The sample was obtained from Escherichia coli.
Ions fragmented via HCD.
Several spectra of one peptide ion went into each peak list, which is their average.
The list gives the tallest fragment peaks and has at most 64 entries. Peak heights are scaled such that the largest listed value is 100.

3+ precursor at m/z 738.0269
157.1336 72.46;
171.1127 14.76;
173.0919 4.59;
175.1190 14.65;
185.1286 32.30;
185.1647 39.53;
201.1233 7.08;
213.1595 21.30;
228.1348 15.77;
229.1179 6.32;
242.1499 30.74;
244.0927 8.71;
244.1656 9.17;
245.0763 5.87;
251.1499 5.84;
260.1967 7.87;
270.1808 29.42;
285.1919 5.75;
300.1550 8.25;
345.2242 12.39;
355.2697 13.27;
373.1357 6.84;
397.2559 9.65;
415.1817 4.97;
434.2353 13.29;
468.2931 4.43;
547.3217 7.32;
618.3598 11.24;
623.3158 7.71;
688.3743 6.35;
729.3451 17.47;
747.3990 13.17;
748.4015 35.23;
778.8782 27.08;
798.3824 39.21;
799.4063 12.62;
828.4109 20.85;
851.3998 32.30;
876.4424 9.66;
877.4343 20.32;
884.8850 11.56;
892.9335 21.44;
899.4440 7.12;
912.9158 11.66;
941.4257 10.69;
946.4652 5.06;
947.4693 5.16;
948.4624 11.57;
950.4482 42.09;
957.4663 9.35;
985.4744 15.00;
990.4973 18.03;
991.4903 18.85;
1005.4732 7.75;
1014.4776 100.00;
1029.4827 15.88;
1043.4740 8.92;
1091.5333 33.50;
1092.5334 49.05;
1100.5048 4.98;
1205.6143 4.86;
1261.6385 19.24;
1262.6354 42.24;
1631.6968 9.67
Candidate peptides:
1. ALGADEVVNSRN[+0.9840]ADEMAAHLK, 0.95
PTMs: deamidation on N12; Elemental formula: C91H150N28O34S; Calculated mass: 2211.0590 Da; Species: Escherichia coli; Order not shown by the fragments: A1-L2, N9-R11, A13-D14, E15-A17, L20-K21
Interpreted peaks:
260.1967,y2
397.2559,y3
468.2931,y4
799.4063,y7
985.4744,y9
1100.5048,y10
729.3451,y13^2
778.8782,y14^2
828.4109,y15^2
892.9335,y16^2
950.4482,y17^2
1014.4776,y19^2
185.1286,b2
242.1499,b3
1005.4732,y19-H2O^2
157.1336,a2
171.1127,int LG
201.1233,int EV-CO
229.1179,int EV
244.0927,int GAD
245.0763,int DE
251.1499,int HL
373.1357,int GADE
415.1817,int ADEV